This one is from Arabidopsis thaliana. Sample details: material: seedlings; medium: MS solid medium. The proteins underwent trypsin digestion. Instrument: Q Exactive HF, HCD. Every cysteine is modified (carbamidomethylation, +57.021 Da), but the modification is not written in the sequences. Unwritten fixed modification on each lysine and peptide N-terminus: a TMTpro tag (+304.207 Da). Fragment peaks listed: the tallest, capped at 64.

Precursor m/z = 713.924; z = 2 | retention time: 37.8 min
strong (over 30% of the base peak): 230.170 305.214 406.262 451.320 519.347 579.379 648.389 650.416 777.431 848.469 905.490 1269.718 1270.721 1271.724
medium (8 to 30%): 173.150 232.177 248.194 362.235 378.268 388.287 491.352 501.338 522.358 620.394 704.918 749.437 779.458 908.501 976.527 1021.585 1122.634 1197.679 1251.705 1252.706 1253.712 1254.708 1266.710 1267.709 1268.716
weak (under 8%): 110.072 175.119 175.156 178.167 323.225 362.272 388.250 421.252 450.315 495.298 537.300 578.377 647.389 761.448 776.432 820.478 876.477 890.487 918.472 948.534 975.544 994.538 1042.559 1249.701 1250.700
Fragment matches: y1 +K = 451.320, y2 +A = 522.358, y3 +G = 579.379, y4 +A = 650.416, y5 +E = 779.458, y6 +E = 908.501, y7 +L = 1021.585, b1 +T = 406.262, b2 +L = 519.347, b3 +E = 648.389, b4 +E = 777.431, b5 +A = 848.469, b6 +G = 905.490, b7 +A = 976.527, y5-H2O = 761.448, y6-H2O = 890.487, b2-H2O = 501.338, a1 = 378.268, a2 = 491.352, a3 = 620.394, a4 = 749.437, a5 = 820.478, a7 = 948.534, precursor-H2O²⁺ = 704.918, tag ion = 305.214
Shortlist:
1. TLEEAGAK, firm, 99%
Calculated monoisotopic mass: 1425.8324 Da
Intensity explained: 57%
Cleavages seen: 7 of 7
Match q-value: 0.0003